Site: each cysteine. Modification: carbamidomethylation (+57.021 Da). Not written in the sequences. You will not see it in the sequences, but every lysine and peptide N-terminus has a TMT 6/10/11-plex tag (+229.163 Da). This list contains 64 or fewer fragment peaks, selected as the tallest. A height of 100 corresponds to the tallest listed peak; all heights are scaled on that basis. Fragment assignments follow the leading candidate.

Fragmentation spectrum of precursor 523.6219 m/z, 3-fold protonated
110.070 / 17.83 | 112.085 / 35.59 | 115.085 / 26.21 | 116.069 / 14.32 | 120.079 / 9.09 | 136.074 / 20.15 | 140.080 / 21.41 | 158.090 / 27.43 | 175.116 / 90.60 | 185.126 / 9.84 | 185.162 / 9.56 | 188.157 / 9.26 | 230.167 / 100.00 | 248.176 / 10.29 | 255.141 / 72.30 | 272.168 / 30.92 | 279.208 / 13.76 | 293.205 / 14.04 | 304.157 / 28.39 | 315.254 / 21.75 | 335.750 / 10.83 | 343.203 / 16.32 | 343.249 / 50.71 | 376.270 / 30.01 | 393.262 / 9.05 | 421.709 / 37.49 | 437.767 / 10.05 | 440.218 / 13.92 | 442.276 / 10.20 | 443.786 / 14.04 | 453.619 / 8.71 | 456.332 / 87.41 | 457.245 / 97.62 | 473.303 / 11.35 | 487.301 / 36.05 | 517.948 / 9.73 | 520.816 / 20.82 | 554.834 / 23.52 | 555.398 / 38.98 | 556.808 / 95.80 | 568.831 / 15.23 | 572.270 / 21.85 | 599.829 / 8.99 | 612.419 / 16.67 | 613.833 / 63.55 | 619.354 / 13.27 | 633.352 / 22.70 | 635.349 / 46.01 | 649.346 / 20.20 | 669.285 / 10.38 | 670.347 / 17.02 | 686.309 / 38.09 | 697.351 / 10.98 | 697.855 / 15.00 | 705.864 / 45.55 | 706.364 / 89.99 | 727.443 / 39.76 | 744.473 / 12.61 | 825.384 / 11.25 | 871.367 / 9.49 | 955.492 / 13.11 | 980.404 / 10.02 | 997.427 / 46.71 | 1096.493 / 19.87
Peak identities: 175.116 (y1), 272.168 (y2), 343.203 (y3), 457.245 (y4), 572.270 (y5), 686.309 (y6), 421.709 (y7 2+), 343.249 (b1), 456.332 (b2), 555.398 (b3), 612.419 (b4), 727.443 (b5), 442.276 (b6 2+), 556.808 (b8 2+), 613.833 (b9 2+), 649.346 (b10 2+), 158.090 (y1-NH3), 255.141 (y2-NH3), 440.218 (y4-NH3), 669.285 (y6-NH3), 825.384 (y7-NH3), 997.427 (y9-NH3), 1096.493 (y10-NH3), 315.254 (a1), 517.948 (p-NH3 3+), 112.085 (imm(R-NH3)), 230.167 (whole tag)
Top hit: LLVGDRNDNAPR (confidence 0.99)
Matched intensity: 61%
Taxon: Mus musculus
Observed mass: 1567.844 Da

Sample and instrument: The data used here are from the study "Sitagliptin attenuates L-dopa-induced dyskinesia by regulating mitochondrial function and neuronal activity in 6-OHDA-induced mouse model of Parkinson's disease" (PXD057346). The sample under study is from Mus musculus. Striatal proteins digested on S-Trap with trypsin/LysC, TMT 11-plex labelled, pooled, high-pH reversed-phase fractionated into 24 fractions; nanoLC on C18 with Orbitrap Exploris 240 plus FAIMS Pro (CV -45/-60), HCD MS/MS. The sample: run type: fraction series; material: striatum; mixed conditions: vehicle + L-dopa and sitagliptin + L-dopa; fraction: fraction 01. Proteins were cut into peptides with trypsin. The fragmentation method was HCD, and the measurements were made on Orbitrap Exploris 240.